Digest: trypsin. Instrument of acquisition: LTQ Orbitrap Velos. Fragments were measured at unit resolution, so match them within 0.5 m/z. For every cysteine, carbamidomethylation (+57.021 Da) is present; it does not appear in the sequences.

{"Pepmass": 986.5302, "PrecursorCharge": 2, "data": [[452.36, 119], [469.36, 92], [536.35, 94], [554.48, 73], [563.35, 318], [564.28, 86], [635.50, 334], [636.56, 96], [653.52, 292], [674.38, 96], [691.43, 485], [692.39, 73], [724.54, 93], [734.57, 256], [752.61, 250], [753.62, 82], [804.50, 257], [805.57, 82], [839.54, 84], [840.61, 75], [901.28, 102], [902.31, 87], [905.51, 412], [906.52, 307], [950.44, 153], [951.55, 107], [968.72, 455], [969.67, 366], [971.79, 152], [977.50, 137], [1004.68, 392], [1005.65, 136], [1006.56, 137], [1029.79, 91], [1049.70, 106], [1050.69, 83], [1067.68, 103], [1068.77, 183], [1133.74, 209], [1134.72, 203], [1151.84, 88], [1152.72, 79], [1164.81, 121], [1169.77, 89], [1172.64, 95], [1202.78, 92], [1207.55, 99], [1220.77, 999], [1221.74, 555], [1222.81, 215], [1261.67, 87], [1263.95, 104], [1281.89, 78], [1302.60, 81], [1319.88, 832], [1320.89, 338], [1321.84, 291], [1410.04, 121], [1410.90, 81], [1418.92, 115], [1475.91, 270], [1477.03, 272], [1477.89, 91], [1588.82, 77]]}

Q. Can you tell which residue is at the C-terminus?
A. Arginine (R)

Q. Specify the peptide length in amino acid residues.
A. 19 residues long.

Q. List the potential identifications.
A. {"VGLGGLGVVSEVTLQCVER": 0.99}

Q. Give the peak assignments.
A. a6 469.36, b7 554.48, y4 563.35, y4 M+1 564.28, b8-H2O 635.50, b8-H2O M+1 636.56, b8 653.52, y5-NH3 674.38, y5 691.43, y5 M+1 692.39, b9-H2O 734.57, b9 752.61, b9 M+1 753.62, y6 804.50, y6 M+1 805.57, b10 839.54, y7 905.51, y7 M+1 906.52, b11 968.72, y8 1004.68, y8 M+1 1005.65, b12-H2O 1049.70, b12-H2O M+1 1050.69, b12 1067.68, y9 1133.74, y10 1220.77, y10 M+1 1221.74, b14-H2O 1263.95, b14 1281.89, y11 1319.88, y11 M+1 1320.89, b15 1410.04, b15 M+1 1410.90, y12 1418.92, y13 1475.91, y13 M+1 1477.03, y14 1588.82

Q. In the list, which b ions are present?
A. b7, b8, b9, b10, b11, b12, b14 and b15.

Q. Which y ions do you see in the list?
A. y4, y5, y6, y7, y8, y9, y10, y11, y12, y13 and y14.

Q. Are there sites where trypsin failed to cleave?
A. None present.